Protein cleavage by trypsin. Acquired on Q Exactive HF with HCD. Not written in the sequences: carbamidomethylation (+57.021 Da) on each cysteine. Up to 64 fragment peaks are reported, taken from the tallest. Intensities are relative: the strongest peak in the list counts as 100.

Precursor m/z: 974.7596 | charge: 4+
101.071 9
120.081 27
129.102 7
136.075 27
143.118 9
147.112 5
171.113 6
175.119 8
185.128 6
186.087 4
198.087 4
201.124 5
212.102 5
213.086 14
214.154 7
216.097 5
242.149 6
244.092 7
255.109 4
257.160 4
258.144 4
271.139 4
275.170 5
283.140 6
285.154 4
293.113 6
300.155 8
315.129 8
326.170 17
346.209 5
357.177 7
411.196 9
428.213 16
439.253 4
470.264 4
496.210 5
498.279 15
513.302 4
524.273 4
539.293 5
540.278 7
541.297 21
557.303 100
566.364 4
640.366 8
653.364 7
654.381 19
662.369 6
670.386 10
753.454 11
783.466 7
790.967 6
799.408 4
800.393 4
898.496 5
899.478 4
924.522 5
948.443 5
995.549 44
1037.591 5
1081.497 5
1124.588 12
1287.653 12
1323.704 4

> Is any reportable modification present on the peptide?
No.

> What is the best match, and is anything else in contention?
IADQLIVGGGIANTFVAAQGNNVGQSLYEPDLIPNAQK
Confidence in the match: high
Alternatives: none found

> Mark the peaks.
imm(Q)	101.071
imm(F)	120.081
y_1-H2O	129.102
imm(Y)	136.075
internal-GI-CO	143.118
y_1	147.112
internal-GI	171.113
b_2	185.128
internal-AN	186.087
internal-NT-H2O	198.087
internal-SL	201.124
internal-PN	212.102
internal-PD	213.086
internal-QL-CO	214.154
internal-NT	216.097
internal-QL	242.149
internal-DQ	244.092
y_2-H2O	257.160
y_2-NH3	258.144
internal-AAQ	271.139
y_2	275.170
internal-PNA	283.140
internal-VGQ	285.154
internal-YE	293.113
b_3	300.155
internal-ADQ	315.129
internal-PDL	326.170
y_3	346.209
internal-DQL	357.177
internal-PNAQ	411.196
b_4	428.213
internal-PDLI	439.253
y_9++	498.279
a_5	513.302
b_5-NH3	524.273
y_5-NH3	540.278
b_5	541.297
y_5	557.303
y_6-NH3	653.364
b_6	654.381
y_6	670.386
b_7	753.454
y_7	783.466
y_14-H2O++	799.408
y_8	898.496
y_9	995.549
b_11	1037.591
y_10	1124.588
y_11	1287.653

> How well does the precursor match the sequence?
The m/z should be 974.7602 in theory, so the error is -0.6 ppm.

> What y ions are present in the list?
y1, y2, y3, y5, y6, y7, y8, y9, y10 and y11.